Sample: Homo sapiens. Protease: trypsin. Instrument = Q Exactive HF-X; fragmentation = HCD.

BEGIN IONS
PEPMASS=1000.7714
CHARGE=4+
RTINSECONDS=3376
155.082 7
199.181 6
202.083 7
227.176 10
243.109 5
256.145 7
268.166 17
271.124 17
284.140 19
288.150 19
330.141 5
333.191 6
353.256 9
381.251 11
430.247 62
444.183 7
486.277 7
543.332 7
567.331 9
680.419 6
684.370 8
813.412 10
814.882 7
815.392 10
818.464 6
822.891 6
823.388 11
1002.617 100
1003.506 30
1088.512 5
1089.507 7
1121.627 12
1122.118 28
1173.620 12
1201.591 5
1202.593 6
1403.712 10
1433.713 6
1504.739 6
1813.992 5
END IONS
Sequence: MRPWLEM[Oxidation]QINSNQIPGLIWIN[Deamidated]KEEMIFQIPWK [45%]; alternatively MRPWLEM[Oxidation]QINSNQIPGLIWINKEEMIFQIPWK at M+1 [20%]
Observed mass: 3999.056 Da
Marked peaks for the first candidate:
* 268.17 = int IPG
* 271.12 = b2-NH3
* 288.15 = b2
* 330.14 = int SNQ
* 333.19 = y2
* 381.25 = int IPGL
* 430.25 = y3
* 444.18 = int NSNQ
* 486.28 = int FQIP
* 543.33 = y4
* 567.33 = int PGLIW
* 680.42 = int PGLIWI
* 684.37 = b5
* 813.41 = b6
* 818.46 = y6
* 822.89 = b13²⁺
* 823.39 = b13²⁺ M+1
* 1088.51 = b8
* 1089.51 = b8 M+1
* 1122.12 = y18²⁺
* 1173.62 = y9-H2O
* 1201.59 = b9
* 1202.59 = b9 M+1